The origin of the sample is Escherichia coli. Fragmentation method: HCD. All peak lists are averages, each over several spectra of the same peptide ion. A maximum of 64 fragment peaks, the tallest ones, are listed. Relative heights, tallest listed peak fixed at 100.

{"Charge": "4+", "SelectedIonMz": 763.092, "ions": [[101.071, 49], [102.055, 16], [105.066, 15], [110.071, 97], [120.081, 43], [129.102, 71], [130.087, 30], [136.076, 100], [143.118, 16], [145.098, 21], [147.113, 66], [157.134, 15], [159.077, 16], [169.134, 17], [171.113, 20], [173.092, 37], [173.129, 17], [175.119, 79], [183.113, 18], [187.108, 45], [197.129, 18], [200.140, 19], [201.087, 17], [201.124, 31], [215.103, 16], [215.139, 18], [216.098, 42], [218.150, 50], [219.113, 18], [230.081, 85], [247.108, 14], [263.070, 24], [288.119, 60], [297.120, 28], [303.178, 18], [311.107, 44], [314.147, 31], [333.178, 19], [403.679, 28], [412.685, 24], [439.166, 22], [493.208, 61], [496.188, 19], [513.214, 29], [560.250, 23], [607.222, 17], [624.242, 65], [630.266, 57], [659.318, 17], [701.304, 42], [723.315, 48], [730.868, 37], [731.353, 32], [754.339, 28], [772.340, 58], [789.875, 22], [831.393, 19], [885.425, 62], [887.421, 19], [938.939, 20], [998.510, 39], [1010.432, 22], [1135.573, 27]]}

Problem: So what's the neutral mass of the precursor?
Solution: 3048.339 Da. Working: subtract the proton mass 1.00728 from the m/z, then multiply by 4.

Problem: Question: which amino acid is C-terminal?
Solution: Lysine [K].

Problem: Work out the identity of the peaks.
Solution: imm Q at 101.071; imm E at 102.055; imm H at 110.071; y(1)-H2O+ at 129.102; y(1)-NH3+ at 130.087; imm Y at 136.076; int(TA-CO) at 145.098; y(1)+ at 147.113; int(TA) at 173.092; int(VS) at 187.108; y(2)-H2O+ at 200.140; int(AE) at 201.087; y(2)-NH3+ at 201.124; int(DV) at 215.103; int(SQ) at 216.098; y(2)+ at 218.150; y(4)++ at 247.108; int(TAD) at 288.119; b(2)+ at 311.107; int(QGQ) at 314.147; y(3)+ at 333.178; b(3)+ at 439.166; y(4)+ at 493.208; b(4)+ at 496.188; b(5)-CH4SO+ at 560.250; b(5)-NH3+ at 607.222; b(5)+ at 624.242; y(5)+ at 630.266; b(6)-CH4SO+ at 659.318; y(6)+ at 701.304; b(6)+ at 723.315; y(7)+ at 772.340; y(14)++ at 789.875; b(8)-CH4SO+ at 831.393; y(8)+ at 885.425; y(9)+ at 998.510; b(9)+ at 1010.432; y(10)+ at 1135.573

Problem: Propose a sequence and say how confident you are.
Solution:
#1 YM[Oxidation]QGQVTADVSQM[Oxidation]AEDQHLLAAHC[Carbamidomethyl]DAK, probability 0.99

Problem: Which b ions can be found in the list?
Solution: b2, b3, b4, b5, b6 and b9.

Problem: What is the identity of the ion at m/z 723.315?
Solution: The ion observed at m/z 723.315 is b(6)+. It represents the first 6 residues (YMQGQV), charge 1+.